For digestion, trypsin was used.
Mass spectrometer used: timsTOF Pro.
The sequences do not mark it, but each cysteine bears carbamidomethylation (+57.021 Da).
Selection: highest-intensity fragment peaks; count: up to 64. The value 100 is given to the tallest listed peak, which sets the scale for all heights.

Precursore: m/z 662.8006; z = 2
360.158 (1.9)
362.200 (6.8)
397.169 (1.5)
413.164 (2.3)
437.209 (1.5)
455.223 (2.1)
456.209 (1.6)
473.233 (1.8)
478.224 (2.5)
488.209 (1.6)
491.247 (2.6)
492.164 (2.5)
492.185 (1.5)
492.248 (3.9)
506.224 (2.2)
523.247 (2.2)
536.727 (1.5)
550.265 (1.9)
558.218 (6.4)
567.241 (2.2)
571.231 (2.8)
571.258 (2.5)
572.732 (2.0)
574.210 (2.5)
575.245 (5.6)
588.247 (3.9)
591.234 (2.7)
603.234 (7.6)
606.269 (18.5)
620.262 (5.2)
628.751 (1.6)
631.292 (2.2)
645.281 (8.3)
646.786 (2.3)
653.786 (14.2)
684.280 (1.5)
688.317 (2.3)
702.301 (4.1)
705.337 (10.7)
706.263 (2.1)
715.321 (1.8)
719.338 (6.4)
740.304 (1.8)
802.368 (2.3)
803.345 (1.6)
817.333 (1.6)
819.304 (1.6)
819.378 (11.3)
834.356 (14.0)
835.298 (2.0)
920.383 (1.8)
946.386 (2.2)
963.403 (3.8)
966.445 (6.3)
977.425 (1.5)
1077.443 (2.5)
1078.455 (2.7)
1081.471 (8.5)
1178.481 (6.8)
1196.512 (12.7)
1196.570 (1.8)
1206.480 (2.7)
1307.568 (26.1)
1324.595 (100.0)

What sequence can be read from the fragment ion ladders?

Precursor m/z 662.8006 at 2+ works out to 1323.587 Da neutral mass.

Take water plus a proton (19.018) as the start and read the y series from the C-terminus:
y(n) 362.200: +343.182 = unidentified residues
y(n) 491.247: +129.047 = E
y(n) 606.269: +115.022 = D
y(n) 705.337: +99.068 = V
y(n) 819.378: +114.041 = N
y(n) 966.445: +147.067 = F
y(n) 1081.471: +115.026 = D
y(n) 1196.512: +115.041 = D
MH+ exceeds the last y ion by 128.08, corresponding to K

From a start of one proton (1.007), the b ions read from the N-terminal end:
b(n) 506.224: +505.217 = unidentified residues
b(n) 620.262: +114.038 = N
b(n) 719.338: +99.076 = V
b(n) 834.356: +115.018 = D
b(n) 963.403: +129.047 = E
b(n) 1077.443: +114.040 = N
b(n) 1178.481: +101.038 = T
From the end of the b ladder to the whole peptide (MH+, less water): 128.10 = K

The peptide KDDFNVDENTK is the match, with a theoretical mass of 1323.594 Da.

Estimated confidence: very high
Annotation: 362.200 (y3) | 473.233 (y4-H2O) | 478.224 (a4) | 488.209 (b4-H2O) | 491.247 (y4) | 506.224 (b4) | 603.234 (b5-NH3) | 606.269 (y5) | 620.262 (b5) | 653.786 (prec-H2O^2) | 688.317 (y6-NH3) | 702.301 (b6-NH3) | 705.337 (y6) | 719.338 (b6) | 817.333 (b7-NH3) | 819.378 (y7) | 834.356 (b7) | 963.403 (b8) | 966.445 (y8) | 1077.443 (b9) | 1078.455 (b9 iso1) | 1081.471 (y9) | 1178.481 (b10) | 1196.512 (y10) | 1324.595 (prec)